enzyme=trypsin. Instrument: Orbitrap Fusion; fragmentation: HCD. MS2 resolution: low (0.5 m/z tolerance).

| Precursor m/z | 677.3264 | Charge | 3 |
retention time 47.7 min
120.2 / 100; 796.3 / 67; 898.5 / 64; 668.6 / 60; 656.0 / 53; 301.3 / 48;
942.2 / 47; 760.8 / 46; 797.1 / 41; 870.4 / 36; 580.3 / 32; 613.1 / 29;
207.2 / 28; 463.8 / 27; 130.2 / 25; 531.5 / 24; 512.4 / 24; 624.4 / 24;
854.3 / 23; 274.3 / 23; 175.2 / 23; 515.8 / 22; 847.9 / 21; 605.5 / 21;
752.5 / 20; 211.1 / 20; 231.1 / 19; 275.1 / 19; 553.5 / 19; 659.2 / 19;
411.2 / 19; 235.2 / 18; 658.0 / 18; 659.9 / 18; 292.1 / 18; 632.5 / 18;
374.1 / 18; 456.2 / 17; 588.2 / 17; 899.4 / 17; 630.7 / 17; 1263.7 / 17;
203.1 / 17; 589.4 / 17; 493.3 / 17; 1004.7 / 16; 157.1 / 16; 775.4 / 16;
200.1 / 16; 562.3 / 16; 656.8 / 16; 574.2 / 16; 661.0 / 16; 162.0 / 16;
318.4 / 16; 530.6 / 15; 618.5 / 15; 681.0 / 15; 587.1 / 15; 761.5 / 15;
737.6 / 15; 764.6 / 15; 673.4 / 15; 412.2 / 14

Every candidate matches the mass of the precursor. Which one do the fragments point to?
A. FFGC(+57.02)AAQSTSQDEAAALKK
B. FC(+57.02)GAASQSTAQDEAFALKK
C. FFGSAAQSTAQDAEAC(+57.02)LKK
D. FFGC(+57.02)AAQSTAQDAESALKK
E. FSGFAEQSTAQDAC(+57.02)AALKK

The answer is E.

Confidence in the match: very high
Ions assigned:
120.2  imm. F
796.3  y15^2
898.5  y17^2
942.2  y18^2
760.8  y14^2
870.4  y16^2
207.2  a2
130.2  y1-NH3
531.5  y15^3
512.4  y5-H2O
854.3  b8
411.2  a4
235.2  b2
292.1  b3
632.5  y12^2
1263.7  y12
761.5  y7
673.4  y6-NH3